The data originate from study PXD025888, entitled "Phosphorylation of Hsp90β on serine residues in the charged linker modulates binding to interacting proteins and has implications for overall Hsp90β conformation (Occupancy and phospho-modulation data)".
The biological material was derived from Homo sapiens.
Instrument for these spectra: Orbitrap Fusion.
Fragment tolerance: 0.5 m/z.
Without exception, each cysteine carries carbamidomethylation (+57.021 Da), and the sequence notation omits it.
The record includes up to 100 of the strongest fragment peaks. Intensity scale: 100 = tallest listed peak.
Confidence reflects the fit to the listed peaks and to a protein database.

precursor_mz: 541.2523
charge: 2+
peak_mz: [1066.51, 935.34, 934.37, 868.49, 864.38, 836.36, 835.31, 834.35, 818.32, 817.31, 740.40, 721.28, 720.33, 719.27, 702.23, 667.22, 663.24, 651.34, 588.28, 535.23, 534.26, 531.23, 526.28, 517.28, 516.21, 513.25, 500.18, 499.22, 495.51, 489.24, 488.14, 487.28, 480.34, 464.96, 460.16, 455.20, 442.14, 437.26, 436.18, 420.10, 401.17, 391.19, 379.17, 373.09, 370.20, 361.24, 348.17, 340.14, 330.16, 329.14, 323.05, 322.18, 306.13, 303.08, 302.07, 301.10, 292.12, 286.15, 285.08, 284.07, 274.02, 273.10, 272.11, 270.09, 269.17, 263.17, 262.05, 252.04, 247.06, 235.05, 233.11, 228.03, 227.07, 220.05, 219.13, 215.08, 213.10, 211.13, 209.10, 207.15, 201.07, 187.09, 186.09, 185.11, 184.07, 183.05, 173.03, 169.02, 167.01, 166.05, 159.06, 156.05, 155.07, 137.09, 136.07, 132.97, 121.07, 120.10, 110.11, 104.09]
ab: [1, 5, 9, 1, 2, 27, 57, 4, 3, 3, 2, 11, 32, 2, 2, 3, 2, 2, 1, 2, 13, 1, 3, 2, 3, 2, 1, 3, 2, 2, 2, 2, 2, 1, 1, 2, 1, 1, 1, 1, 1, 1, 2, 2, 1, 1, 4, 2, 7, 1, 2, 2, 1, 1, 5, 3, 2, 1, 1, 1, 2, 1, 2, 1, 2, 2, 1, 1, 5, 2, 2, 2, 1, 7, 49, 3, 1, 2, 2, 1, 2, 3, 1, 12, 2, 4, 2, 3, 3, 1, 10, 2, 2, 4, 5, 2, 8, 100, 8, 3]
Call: FVDGEWYR[+10.0083] (near certain, 99%)
Chemical formula: C45[13C]6H66N8[15N]4O14
Monoisotopic mass: 1080.4904 Da
Share of listed intensity explained: 50%
Cleavages seen: 7 of 7
Taxon: Homo sapiens
Order not fixed by the main ion series: none
Peak labels: 136.07 (immonium Y), 159.06 (immonium W), 167.01 (y1-H2O), 185.11 (y1), 219.13 (a2), 247.06 (b2), 330.16 (y2-H2O), 348.17 (y2), 516.21 (y3-H2O), 534.26 (y3), 535.23 (y3 M+1), 663.24 (y4), 720.33 (y5), 721.28 (y5 M+1), 817.31 (y6-H2O), 818.32 (y6-NH3), 835.31 (y6), 836.36 (y6 M+1), 934.37 (y7), 935.34 (y7 M+1)